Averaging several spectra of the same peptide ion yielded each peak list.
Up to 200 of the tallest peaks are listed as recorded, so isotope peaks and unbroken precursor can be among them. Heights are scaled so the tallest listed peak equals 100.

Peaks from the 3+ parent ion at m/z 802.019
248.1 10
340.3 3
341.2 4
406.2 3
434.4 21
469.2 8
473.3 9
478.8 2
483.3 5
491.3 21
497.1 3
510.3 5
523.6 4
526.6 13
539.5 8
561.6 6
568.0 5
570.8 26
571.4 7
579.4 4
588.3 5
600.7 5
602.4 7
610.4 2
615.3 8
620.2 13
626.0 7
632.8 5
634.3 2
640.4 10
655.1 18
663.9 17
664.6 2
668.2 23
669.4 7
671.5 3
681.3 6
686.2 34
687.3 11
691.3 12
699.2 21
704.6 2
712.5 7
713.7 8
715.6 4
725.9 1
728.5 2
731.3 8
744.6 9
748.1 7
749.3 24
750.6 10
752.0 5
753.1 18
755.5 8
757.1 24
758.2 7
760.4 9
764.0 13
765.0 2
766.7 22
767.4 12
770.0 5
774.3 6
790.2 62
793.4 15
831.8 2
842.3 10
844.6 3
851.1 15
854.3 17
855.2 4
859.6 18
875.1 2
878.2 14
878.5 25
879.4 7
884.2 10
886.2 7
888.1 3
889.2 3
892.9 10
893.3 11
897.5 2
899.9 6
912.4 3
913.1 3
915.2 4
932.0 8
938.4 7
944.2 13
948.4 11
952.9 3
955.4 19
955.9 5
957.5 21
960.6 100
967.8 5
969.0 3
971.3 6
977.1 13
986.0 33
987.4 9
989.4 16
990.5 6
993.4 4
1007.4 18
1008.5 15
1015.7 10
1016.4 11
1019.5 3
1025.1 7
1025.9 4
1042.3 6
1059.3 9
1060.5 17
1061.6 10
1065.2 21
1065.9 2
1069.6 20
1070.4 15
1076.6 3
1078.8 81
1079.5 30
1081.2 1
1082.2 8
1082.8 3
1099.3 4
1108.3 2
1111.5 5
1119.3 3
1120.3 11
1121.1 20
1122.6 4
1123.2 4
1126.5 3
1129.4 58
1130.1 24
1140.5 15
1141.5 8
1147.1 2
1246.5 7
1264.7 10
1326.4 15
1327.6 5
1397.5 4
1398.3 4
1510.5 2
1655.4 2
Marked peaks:
ion	m/z
b21++ or y9	1078.8
b22++	1129.4
b7	686.2
b20++	986.0
b12++	570.8
y7	878.5
y6	749.3
y12++ or b7-H2O	668.2
b15++	699.2
y3	434.4
b19++	957.5
y4	491.3
b11	1069.6
b10	955.4
y8	1007.4
b14-H2O++	655.1
b9	854.3
y9-H2O	1060.5
b14++	663.9
y8-H2O	989.4
y16-H2O++	851.1
b11 isotope	1070.4
b12	1140.5
y8 isotope	1008.5
y5	620.2
b16++	764.0
b20-H2O++	977.1
b7 isotope	687.3
b19-H2O++	948.4
b18++	893.3
y2	248.1
y11	1264.7
y9-H2O isotope	1061.6
y4-H2O	473.3
b12 isotope	1141.5
b6	615.3
y5-H2O	602.4
y7 isotope	879.4
y11++	632.8
b9 isotope	855.2
y18++	952.9
Leading candidate: TPATEDAPATNAGEAEEEEGWTK, very strong, 99%
Molecular formula: C100H150N26O43
Calculated mass: 2403.0350 Da
Matched intensity: 45%
From protein: Probable RNA-binding protein sce3 (sce3, O14369)
Location: 359-381
Taxon: Schizosaccharomyces pombe

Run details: The sample was taken from Schizosaccharomyces pombe. Fragmentation method: CID. Fragment masses are of low resolution, good to about 0.5 m/z.